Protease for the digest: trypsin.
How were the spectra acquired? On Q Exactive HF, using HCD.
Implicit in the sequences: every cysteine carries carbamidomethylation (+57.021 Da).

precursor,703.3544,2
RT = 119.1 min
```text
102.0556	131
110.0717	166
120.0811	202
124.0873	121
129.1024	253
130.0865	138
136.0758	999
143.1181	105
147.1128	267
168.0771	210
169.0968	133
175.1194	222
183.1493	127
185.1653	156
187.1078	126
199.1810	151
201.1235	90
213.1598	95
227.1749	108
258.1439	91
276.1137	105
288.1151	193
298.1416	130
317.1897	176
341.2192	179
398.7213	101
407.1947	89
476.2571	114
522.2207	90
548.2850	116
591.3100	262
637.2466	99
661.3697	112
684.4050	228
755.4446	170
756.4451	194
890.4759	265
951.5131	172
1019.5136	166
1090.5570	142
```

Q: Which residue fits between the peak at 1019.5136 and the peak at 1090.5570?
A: The spacing of 71.0434 matches alanine (A), whose residue mass is 71.0371.

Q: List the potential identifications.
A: VSEAEWLSESLR, probability 99%

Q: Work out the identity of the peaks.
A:
m/z 175.1194: y(1)
m/z 591.3100: y(5)
m/z 890.4759: y(7)
m/z 1019.5136: y(8)
m/z 1090.5570: y(9)
m/z 187.1078: b(2)
m/z 169.0968: b(2)-H2O
m/z 298.1416: b(3)-H2O
m/z 102.0556: E immonium

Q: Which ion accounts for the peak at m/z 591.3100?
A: The m/z 591.3100 peak is y(5), meaning the last 5 residues (SESLR), charge 1+.

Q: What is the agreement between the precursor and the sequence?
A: Theoretical m/z = 703.3515, thus error = +4.1 ppm.